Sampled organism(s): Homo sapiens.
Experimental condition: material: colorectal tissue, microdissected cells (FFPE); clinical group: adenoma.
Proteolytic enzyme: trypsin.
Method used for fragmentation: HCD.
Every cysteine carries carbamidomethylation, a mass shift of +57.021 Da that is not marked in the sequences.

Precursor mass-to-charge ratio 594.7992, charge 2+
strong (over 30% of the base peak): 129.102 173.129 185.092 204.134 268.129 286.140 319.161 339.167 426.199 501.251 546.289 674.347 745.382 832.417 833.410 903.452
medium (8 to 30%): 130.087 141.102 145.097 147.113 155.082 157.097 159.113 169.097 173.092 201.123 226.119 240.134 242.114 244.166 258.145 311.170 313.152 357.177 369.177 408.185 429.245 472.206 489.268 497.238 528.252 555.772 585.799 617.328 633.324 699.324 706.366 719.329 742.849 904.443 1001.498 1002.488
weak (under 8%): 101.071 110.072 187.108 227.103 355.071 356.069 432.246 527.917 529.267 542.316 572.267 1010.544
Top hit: [+42.0106]-AATASAGAGGIDGK - 0.99
Mods: acetylation on the N-terminus
Monoisotopic mass: 1187.5782 Da
Matched intensity: 58%
Protein match: Mitochondrial 2-oxoglutarate/malate carrier protein (SLC25A11, Q02978)
Position in protein: 2-15
Precursor neutral mass: 1187.584 Da
Order not fixed by the main ion series: A1-A2
Fragment assignments: {"129.102": "y1-H2O", "130.087": "y1-NH3", "145.097": "int. AT-CO", "147.113": "y1", "155.082": "int. AT-H2O", "157.097": "a2", "173.092": "int. AT", "185.092": "b2", "187.108": "y2-NH3", "204.134": "y2", "258.145": "a3", "268.129": "b3-H2O", "286.140": "b3", "319.161": "y3", "339.167": "b4-H2O", "357.177": "b4", "426.199": "b5-H2O", "432.246": "y4", "489.268": "y5", "497.238": "b6-H2O", "529.267": "y6-NH3", "546.289": "y6", "572.267": "b7", "617.328": "y7", "674.347": "y8", "745.382": "y9", "832.417": "y10", "903.452": "y11"}